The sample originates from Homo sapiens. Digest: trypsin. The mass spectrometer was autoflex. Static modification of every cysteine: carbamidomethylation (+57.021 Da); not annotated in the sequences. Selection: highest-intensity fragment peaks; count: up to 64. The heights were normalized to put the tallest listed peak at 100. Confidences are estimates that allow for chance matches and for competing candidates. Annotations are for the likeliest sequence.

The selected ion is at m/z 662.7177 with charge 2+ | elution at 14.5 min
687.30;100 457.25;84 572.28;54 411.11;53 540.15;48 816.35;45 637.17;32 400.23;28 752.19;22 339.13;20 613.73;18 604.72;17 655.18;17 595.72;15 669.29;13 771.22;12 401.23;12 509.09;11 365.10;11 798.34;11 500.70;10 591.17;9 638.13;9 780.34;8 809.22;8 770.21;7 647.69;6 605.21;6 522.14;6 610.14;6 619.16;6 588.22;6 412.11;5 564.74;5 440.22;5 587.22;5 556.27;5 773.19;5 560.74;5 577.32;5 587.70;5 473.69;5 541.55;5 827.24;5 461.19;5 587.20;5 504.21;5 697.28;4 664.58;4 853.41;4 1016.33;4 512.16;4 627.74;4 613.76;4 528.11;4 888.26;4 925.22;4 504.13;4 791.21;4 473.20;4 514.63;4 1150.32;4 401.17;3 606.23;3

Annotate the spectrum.
400.23: y3 +PQR, 457.25: y4 +G, 572.28: y5 +D, 687.30: y6 +D, 816.35: y7 +E, 509.09: b4, 638.13: b5 +E, 925.22: b8 +DDG, 1150.32: b10 +PQ, 440.22: y4-NH3, 669.29: y6-H2O, 798.34: y7-H2O, 500.70: y9-H3PO4^2, 411.11: b4-H3PO4, 540.15: b5-H3PO4, 655.18: b6-H3PO4, 770.21: b7-H3PO4, 827.24: b8-H3PO4, 610.14: a5, 613.73: p-H3PO4^2

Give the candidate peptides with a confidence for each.
1. [Gln->pyro-Glu]-QDS[Phospho]DEDDGPQR | 99%

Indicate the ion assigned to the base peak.
It is y6 at m/z 687.30: the last 6 residues (DDGPQR), charge 1+.

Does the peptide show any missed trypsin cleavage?
Missed sites: 0.

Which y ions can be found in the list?
y3, y4, y5, y6 and y7.

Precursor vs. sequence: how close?
Theoretical m/z = 662.7199, thus error = -3.3 ppm.